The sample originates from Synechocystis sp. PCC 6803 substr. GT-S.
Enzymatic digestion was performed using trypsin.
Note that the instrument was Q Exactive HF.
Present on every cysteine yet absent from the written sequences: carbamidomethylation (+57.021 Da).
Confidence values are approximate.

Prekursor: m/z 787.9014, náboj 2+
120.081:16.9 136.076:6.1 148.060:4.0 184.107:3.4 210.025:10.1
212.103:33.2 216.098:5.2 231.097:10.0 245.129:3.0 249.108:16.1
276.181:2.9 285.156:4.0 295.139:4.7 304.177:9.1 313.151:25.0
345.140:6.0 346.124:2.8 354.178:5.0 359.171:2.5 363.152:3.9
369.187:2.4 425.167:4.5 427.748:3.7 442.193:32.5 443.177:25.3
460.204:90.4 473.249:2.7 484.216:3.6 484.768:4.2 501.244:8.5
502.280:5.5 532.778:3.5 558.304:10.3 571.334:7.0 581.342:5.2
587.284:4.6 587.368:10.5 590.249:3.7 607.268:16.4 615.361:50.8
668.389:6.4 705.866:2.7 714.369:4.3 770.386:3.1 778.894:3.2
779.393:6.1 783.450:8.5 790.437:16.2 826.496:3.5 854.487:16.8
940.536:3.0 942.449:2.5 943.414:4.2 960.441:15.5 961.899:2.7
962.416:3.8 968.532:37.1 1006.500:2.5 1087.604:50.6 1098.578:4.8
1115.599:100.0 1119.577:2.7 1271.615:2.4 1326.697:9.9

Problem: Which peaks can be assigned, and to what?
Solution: b10 (1115.60), y4 (460.20), b5 (615.36), a10 (1087.60), b9 (968.53), int. PN (212.10), y4-H2O (442.19), y4-NH3 (443.18), int. PNT (313.15), immonium F (120.08), b8 (854.49), y5 (607.27), y2 (249.11), y9 (960.44), a5 (587.37), b10++ (558.30), y2-H2O (231.10), b12 (1326.70), b2 (304.18), b7 (783.45), int. PAANF (501.24), p-NH3++ (779.39), y3-H2O (345.14), b4 (502.28), int. NT (216.10), int. PAAN (354.18), b10-NH3 (1098.58), int. PNT-H2O (295.14), b13++ (714.37), b9++ (484.77), y9-NH3 (943.41), y1 (148.06), y3 (363.15), b8++ (427.75), y5-NH3 (590.25), a8 (826.50), int. PN-CO (184.11), p-H2O++ (778.89), int. FP (245.13), a9 (940.54), a2 (276.18), y3-NH3 (346.12), b13-NH3++ (705.87), int. NFP (359.17), y12 (1271.62)

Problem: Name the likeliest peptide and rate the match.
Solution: RFPTLPAANFPNTE (confident, 99%)